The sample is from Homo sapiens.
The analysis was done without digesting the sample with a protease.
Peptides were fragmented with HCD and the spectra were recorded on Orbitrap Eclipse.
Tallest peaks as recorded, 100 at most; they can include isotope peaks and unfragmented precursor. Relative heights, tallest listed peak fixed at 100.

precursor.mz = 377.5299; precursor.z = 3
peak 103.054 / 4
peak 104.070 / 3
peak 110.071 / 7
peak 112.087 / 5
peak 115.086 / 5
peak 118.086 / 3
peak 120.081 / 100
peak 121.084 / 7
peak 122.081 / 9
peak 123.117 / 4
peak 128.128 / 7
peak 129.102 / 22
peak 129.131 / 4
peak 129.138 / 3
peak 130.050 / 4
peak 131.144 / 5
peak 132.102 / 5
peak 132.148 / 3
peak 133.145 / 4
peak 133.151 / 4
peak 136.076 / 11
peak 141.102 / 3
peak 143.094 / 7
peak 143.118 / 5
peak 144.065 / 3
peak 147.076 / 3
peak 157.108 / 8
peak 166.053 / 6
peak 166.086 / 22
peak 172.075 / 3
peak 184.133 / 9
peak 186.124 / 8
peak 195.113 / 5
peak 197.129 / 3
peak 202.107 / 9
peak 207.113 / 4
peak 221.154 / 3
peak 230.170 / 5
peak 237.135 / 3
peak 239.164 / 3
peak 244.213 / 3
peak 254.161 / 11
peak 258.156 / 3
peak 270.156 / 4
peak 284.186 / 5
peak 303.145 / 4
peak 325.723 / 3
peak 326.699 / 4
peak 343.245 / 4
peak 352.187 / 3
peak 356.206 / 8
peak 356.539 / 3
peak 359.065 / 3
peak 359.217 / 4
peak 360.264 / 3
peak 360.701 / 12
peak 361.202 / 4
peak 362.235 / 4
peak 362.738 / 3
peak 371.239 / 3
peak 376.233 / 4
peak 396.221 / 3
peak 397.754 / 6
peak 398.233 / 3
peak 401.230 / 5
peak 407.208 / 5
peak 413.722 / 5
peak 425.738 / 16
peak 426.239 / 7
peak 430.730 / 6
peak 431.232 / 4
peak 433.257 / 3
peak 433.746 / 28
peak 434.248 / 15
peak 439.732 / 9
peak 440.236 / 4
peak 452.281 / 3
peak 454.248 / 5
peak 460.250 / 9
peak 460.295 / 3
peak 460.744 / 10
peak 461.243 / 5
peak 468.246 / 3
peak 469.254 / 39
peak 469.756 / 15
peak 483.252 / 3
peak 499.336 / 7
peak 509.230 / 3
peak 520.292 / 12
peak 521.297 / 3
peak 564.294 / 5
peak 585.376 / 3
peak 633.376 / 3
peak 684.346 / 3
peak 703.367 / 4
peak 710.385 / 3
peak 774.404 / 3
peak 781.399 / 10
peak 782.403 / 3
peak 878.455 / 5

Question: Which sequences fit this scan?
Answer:
* RPFYRASSF 0.99

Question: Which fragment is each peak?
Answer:
166.086,y1
254.161,b2
401.230,b3
564.294,b4
360.701,b5^2
396.221,b6^2
878.455,b7
439.732,b7^2
483.252,b8^2
237.135,b2-NH3
703.367,b5-NH3
352.187,b5-NH3^2
774.404,b6-NH3
430.730,b7-H2O^2
112.087,R-NH3 immonium
120.081,F immonium
136.076,Y immonium
121.084,F immonium isotope
361.202,b5^2 isotope
431.232,b7-H2O^2 isotope
440.236,b7^2 isotope

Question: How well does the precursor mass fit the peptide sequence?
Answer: A theoretical m/z of 377.5296 puts the error at +0.9 ppm.

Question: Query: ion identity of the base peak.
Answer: Peak m/z 120.081 -> F immonium: the immonium ion of phenylalanine.